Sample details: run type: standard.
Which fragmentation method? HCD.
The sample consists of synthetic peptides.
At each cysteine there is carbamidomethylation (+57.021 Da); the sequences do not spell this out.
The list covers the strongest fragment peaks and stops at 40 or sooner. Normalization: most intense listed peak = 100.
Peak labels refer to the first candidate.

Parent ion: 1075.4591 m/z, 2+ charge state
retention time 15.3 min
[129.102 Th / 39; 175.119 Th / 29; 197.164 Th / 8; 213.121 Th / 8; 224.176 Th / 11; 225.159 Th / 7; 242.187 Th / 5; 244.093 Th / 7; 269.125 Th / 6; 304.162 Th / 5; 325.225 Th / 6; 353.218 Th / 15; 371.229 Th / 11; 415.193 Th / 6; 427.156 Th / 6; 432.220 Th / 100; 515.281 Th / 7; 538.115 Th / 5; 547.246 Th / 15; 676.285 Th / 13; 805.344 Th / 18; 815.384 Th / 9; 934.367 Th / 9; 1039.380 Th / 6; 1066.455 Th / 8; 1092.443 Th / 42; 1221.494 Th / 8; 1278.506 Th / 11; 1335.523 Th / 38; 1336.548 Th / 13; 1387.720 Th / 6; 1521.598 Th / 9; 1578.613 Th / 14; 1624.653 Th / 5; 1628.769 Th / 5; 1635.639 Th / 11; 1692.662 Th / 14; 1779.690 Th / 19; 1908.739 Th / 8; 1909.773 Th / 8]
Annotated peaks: y1 (175.119), y2 (304.162), y4 (432.220), y5 (547.246), y6 (676.285), y7 (805.344), y8 (934.367), y10 (1092.443), y11 (1221.494), y12 (1278.506), y13 (1335.523), y15 (1521.598), y16 (1578.613), y17 (1635.639), y18 (1692.662), y19 (1779.690), y20 (1908.739), b2 (242.187), b3 (371.229), b5 (515.281), b9 (815.384), y4-NH3 (415.193), b2-H2O (224.176), b2-NH3 (225.159), b3-H2O (353.218), prec-H2O²⁺ (1066.455), int. GGE (244.093)
Peptide candidates:
* KLESGGGGEGGEGTEEEDGAER	high, 99%
PTMs: none | Molecular formula: C83H132N26O41 | Matched intensity: 79% | Order taken from the database: K1-L2, G8-E9, G13-T14, G19-A20